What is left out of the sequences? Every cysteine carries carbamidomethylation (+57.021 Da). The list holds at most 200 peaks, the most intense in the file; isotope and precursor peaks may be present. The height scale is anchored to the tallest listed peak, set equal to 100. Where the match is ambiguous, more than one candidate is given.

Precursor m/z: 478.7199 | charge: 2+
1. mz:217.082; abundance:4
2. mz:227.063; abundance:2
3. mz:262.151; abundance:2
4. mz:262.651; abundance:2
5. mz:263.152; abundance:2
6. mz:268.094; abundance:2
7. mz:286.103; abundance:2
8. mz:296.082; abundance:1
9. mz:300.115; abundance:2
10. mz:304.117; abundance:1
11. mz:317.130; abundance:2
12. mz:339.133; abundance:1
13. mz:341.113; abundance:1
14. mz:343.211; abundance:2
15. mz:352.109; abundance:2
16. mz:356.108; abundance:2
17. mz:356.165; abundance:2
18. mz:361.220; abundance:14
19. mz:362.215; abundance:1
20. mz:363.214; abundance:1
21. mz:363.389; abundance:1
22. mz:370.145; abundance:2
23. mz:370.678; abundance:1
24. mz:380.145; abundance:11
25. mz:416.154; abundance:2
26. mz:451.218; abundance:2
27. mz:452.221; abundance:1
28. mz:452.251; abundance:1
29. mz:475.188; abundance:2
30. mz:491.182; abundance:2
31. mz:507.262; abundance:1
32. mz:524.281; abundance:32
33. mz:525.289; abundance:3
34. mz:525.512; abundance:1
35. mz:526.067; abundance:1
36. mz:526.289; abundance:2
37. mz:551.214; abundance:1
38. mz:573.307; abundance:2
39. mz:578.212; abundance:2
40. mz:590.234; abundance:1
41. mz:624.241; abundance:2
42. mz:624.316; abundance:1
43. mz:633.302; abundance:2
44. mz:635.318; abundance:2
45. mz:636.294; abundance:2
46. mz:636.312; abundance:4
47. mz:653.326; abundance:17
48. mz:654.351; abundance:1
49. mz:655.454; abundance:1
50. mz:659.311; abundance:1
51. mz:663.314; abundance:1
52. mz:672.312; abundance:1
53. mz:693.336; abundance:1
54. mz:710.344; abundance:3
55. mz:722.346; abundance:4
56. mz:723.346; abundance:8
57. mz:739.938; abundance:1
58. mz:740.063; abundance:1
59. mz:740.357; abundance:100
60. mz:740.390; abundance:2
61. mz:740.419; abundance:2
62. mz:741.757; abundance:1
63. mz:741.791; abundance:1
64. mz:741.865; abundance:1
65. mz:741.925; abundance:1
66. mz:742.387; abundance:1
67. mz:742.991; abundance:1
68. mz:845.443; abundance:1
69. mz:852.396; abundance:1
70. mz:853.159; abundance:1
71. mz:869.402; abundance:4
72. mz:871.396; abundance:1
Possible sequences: {"SESEYVSR": "99%"}
Modified residues: none | Elemental formula: C39H61N11O17 | Share of listed intensity explained: 72% | Backbone bonds with an ion: 6 of 7 | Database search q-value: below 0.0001 | Protein: Iron complex outermembrane recepter protein (SAMN05444388_11291, A0A1M5TY00) | Species: Flavobacterium johnsoniae | Stretches of unproven order: S7-R8
Assigned peaks: 217.082 b2; 262.151 y2; 286.103 b3-H2O; 304.117 b3; 343.211 y3-H2O; 361.220 y3; 370.678 y6^2+; 380.145 SEY internal; 507.262 y4-NH3; 524.281 y4; 525.289 y4 M+1; 526.289 y4 M+2; 578.212 b5-H2O; 635.318 y5-H2O; 636.294 y5-NH3; 653.326 y5; 722.346 y6-H2O; 740.357 y6; 869.402 y7

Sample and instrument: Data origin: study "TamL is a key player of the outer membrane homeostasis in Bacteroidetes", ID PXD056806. Origin (species): Flavobacterium johnsoniae. Sample conditions: medium: CYE medium. Digest: trypsin. Data acquired on timsTOF Pro.